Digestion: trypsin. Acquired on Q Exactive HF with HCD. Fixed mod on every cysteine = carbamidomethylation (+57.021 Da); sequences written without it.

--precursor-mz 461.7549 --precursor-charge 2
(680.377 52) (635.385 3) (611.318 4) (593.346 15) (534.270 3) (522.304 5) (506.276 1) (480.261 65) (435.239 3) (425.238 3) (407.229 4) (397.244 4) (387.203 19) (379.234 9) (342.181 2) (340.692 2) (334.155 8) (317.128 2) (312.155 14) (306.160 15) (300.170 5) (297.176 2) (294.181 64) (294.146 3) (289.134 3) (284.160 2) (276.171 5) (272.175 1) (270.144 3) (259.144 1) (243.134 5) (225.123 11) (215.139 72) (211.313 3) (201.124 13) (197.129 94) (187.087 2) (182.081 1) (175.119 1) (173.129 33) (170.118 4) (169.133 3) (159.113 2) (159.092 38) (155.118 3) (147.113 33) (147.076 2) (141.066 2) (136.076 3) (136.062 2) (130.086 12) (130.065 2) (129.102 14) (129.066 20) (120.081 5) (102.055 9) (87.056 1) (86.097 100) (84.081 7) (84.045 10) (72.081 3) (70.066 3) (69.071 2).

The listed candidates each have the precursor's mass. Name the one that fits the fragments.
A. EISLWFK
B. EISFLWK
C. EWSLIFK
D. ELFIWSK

It is A, EISLWFK.

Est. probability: 99%
Interpreted peaks: {"84.05": "E-18 immonium", "84.08": "K-17 immonium", "86.10": "L/I immonium", "102.06": "a1", "120.08": "F immonium", "129.10": "y1-18", "130.09": "y1-17", "147.11": "y1", "159.09": "W immonium", "173.13": "internal IS-28", "201.12": "internal IS", "215.14": "a2", "225.12": "b2-18", "243.13": "b2", "272.18": "internal LW-28", "276.17": "y2-18", "294.18": "y2", "297.18": "y4^2", "300.17": "internal LW", "306.16": "internal WF-28", "312.16": "b3-18", "334.16": "internal WF", "340.69": "y5^2", "387.20": "internal SLW", "425.24": "b4-18", "480.26": "y3", "534.27": "internal SLWF", "593.35": "y4", "611.32": "b5-18", "680.38": "y5"}